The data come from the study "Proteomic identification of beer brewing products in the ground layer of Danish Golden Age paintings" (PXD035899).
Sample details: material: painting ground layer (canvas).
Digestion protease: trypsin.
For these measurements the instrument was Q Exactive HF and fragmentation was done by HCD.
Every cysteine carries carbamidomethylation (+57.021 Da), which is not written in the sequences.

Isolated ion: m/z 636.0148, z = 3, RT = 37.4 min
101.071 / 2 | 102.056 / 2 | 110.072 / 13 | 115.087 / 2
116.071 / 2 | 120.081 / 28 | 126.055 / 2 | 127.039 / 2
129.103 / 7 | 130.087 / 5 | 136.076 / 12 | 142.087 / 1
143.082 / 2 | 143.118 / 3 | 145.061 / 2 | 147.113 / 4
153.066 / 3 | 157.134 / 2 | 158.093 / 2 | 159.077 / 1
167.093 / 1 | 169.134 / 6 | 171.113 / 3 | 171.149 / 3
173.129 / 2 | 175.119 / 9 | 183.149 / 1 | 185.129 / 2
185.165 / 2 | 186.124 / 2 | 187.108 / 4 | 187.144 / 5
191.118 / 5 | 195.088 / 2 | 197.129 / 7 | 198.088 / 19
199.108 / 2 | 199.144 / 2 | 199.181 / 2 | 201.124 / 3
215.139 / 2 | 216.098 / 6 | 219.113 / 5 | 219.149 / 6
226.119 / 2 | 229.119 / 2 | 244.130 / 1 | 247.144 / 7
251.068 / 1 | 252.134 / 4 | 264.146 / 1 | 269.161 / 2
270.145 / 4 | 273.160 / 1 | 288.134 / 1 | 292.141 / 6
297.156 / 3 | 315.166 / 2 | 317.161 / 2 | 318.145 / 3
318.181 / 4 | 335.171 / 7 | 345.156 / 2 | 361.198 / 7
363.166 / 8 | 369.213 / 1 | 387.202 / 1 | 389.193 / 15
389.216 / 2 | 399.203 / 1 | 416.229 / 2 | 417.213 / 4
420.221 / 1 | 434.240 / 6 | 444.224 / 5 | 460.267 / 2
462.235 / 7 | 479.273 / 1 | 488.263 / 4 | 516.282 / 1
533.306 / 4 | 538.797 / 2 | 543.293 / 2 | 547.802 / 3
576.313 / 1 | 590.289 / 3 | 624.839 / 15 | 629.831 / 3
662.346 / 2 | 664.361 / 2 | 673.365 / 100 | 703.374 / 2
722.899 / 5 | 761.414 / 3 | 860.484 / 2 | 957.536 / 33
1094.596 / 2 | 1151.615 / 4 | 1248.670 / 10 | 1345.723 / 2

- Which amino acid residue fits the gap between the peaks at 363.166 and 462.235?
  A difference of 99.069 is observed; it matches valine (V), residue mass 99.068.

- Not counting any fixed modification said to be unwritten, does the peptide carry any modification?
  No modification to report.

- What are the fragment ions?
    175.12 y1 +R
  420.22 y4 +ASS
  533.31 y5 +I
  662.35 y6 +E
  761.41 y7 +V
  860.48 y8 +V
  957.54 y9 +P
  479.27 y9++
  1094.60 y10 +H
  547.80 y10++
  1151.62 y11 +G
  576.31 y11++
  1248.67 y12 +P
  624.84 y12++
  1345.72 y13 +P
  673.37 y13++
  722.90 y14++ +V
  145.06 b2 +GS
  216.10 b3 +A
  363.17 b4 +F
  462.24 b5 +V
  158.09 y1-NH3
  516.28 y5-NH3
  538.80 y10-H2O++
  664.36 y13-H2O++
  198.09 b3-H2O
  345.16 b4-H2O
  444.22 b5-H2O
  543.29 b6-H2O
  335.17 a4
  434.24 a5
  157.13 IA-CO internal
  159.08 SA internal
  167.09 GH-CO internal
  169.13 VP-CO internal
  171.15 VV-CO internal
  185.13 IA internal
  191.12 AF-CO internal
  195.09 GH internal
  197.13 VP internal
  199.14 VV internal
  201.12 VE-CO internal
  219.11 AF internal
  219.15 FV-CO internal
  229.12 VE internal
  247.14 FV internal
  252.13 PPG internal
  292.14 PGH internal
  318.18 AFV internal
  389.19 PPGH internal
  488.26 PGHPV internal
  102.06 imm(E)
  110.07 imm(H)
  120.08 imm(F)

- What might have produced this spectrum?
  GSAFVVPPGHPVVEIASSR
Match confidence: confident